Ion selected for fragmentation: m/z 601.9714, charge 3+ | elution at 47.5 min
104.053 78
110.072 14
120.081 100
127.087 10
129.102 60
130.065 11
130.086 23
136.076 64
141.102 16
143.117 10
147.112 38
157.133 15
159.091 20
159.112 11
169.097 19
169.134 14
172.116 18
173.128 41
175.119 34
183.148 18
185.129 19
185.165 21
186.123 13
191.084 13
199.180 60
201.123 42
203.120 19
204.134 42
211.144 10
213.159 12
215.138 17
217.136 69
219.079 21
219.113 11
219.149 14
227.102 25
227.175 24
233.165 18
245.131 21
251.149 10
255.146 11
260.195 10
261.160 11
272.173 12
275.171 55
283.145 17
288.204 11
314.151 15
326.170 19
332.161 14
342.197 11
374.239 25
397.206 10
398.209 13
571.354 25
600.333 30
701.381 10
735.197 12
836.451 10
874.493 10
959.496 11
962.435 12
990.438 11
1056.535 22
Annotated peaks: -
Match: unidentified
Measured neutral mass: 1802.892 Da

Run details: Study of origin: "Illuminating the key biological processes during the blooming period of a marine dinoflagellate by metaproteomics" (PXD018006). Origin (species): Prorocentrum donghaiense. The sample: material: cells (field phytoplankton); setting: coastal sea, dinoflagellate bloom area; extract: tryptic peptides, high-pH reversed-phase fraction. Digestion was done with trypsin. The measurements used Q Exactive HF as the mass spectrometer and HCD for fragmentation.